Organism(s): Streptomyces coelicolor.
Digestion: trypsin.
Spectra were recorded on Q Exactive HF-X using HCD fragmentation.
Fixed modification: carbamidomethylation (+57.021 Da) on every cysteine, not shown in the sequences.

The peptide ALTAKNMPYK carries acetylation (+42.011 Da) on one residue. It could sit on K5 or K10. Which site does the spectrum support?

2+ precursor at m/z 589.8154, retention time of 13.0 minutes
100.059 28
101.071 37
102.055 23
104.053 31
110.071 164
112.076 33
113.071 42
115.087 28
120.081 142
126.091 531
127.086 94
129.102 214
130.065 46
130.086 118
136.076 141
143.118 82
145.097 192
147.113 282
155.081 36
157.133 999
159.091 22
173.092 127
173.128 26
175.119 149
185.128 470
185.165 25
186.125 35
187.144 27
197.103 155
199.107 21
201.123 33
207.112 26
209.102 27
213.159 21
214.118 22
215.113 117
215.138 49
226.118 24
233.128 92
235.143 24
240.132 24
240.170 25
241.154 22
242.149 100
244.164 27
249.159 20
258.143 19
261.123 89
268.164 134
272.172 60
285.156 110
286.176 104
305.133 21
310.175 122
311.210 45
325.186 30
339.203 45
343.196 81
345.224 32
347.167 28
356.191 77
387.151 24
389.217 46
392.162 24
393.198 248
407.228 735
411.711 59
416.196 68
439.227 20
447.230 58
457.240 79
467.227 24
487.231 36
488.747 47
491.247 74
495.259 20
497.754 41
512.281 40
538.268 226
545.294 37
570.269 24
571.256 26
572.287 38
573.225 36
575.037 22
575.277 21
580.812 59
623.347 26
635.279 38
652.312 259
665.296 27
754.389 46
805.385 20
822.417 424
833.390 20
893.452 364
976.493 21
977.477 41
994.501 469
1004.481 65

The modification is placed on K5, which gives ALTAK[Acetyl]NMPYK. Agreement with y1 at 147.113, y3 at 407.228 and y5 at 652.312 is found for K5 but not for K10.

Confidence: very high
Labelled peaks:
104.053,imm(M)
126.091,imm(K(ac)-NH3)
129.102,y1-H2O
130.086,y1-NH3
136.076,imm(Y)
143.118,imm(K(ac))
145.097,int(TA-CO)
147.113,y1
155.081,int(TA-H2O)
157.133,a2
173.092,int(TA)
185.128,b2
187.144,int(LT-CO)
215.138,int(LT)
233.128,int(PY-CO)
242.149,int(AK[Acetyl])
261.123,int(PY)
268.164,b3-H2O
285.156,int(K[Acetyl]N)
286.176,b3
310.175,y2
325.186,int(TAK[Acetyl]-H2O)
339.203,b4-H2O
343.196,int(TAK[Acetyl])
356.191,int(AK[Acetyl]N)
389.217,y3-H2O
392.162,int(MPY)
407.228,y3
411.711,y6++
416.196,int(K[Acetyl]NM)
447.230,y7++
457.240,int(TAK[Acetyl]N)
487.231,int(AK[Acetyl]NM)
488.747,y8-H2O++
497.754,y8++
538.268,y4
545.294,y9-H2O++
580.812,p-H2O++
623.347,b6-H2O
635.279,y5-NH3
652.312,y5
754.389,b7-H2O
805.385,y6-NH3
822.417,y6
893.452,y7
976.493,y8-H2O
977.477,y8-NH3
994.501,y8